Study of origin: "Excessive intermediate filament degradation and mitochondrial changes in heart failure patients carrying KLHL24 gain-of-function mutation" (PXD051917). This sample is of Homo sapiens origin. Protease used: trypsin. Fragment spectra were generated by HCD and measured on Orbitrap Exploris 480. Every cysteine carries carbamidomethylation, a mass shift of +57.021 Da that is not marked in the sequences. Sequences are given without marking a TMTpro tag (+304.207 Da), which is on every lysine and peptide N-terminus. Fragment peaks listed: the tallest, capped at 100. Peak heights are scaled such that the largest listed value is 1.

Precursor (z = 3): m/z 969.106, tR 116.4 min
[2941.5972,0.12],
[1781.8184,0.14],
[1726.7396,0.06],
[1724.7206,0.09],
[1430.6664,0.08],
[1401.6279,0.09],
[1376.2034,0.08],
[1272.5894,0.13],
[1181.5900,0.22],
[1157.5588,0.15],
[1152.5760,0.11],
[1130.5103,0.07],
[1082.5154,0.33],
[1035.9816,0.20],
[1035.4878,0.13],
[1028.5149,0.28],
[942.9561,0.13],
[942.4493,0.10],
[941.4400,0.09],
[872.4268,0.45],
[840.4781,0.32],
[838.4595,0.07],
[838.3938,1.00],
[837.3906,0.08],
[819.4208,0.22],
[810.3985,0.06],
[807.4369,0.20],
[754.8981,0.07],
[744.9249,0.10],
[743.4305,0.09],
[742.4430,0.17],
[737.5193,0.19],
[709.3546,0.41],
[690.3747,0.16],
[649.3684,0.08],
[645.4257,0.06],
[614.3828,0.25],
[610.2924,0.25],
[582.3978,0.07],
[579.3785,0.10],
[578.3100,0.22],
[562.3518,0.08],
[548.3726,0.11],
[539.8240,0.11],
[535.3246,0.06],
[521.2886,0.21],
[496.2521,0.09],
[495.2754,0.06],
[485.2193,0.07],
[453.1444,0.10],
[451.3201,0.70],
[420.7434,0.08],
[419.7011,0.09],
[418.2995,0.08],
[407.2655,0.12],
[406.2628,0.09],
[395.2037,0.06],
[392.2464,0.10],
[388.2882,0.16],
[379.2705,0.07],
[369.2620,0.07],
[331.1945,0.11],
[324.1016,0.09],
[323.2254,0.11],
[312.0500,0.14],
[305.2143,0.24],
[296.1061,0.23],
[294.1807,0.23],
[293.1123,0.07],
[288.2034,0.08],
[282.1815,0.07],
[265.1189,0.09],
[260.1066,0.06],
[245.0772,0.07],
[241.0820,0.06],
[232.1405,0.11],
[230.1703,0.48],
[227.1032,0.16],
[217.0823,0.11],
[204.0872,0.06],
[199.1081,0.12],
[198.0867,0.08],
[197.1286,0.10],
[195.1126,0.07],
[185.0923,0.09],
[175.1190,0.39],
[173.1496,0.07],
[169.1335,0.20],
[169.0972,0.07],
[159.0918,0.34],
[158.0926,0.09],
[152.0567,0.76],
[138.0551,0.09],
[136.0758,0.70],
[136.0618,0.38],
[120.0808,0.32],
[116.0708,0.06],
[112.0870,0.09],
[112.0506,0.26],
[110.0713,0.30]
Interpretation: TDGMEMLVCYEDEGVYVNTYGR (0.99)
Mods: only the fixed ones | Elemental formula: C118[13C]7H190N28[15N]2O43S3 | Calculated mass: 2904.2941 Da | Matched intensity: 35% | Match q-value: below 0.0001 | Source protein: TRAF2 and NCK-interacting protein kinase (TNIK, Q9UKE5) | Protein positions: 1249-1270 | Precursor neutral mass: 2904.296 Da | Stretches of unproven order: M6-L7, C9-Y10, G14-V15, Y16-V17
Peak labels: [(838.3938, "b5"), (136.0758, "immonium Y"), (872.4268, "y7"), (709.3546, "b4"), (175.1190, "y1"), (1082.5154, "b7"), (1028.5149, "y9"), (610.2924, "y5"), (305.2143, "whole tag"), (1181.5900, "b8"), (578.3100, "b3"), (521.2886, "b2"), (1157.5588, "y10"), (1272.5894, "y11"), (232.1405, "y2"), (453.1444, "int(CYE)"), (158.0926, "y1-17"), (496.2521, "y4"), (112.0870, "immonium R-17"), (1401.6279, "y12"), (1724.7206, "y14"), (406.2628, "b1"), (810.3985, "a5"), (395.2037, "y3")]